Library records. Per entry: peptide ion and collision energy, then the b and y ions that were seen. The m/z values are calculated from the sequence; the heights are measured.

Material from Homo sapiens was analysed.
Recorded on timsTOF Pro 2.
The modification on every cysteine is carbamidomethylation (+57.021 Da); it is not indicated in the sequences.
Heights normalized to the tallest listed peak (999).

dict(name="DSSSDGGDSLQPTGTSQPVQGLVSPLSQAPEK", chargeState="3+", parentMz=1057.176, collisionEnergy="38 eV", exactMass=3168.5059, productMz=[572.3038,606.2002,659.3359,721.2271,775.4329,869.4727,921.3432,956.5048,1049.4017,1055.5731,1061.0630,1125.0923,1225.6787], h=[51,331,794,621,999,658,135,462,462,448,765,808,598], assignment=["y5","b7","y6","b8","y15++","y8","b10","y9","b11","y10","y21++","y22++","y12"])

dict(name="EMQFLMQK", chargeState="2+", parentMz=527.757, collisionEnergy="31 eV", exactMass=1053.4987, productMz=[275.1714,406.2119,519.2960,536.2173,649.3014,666.3643,780.3419,794.4229,925.4634], h=[402,551,999,174,312,481,241,269,546], assignment=["y2","y3","y4","b4","b5","y5","b6","y6","y7"])

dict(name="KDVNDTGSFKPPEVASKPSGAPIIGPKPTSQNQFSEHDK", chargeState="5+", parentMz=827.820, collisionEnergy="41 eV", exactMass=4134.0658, productMz=[595.2960,615.2733,643.8224,708.3437,709.3207,730.3366,762.3417,793.3965,821.8947,900.9600,964.4371,1004.4432,1012.0158,1076.0450,1092.5320,1168.0875,1417.6343,1545.7292], h=[710,390,586,674,527,449,600,509,399,999,399,385,939,417,513,486,486,513], assignment=["b11++","y5","b12++","b13++","y12++","b7","y6","b15++","y14++","b17++","b9","y8","y18++","y20++","b10","y22++","y12","y13"])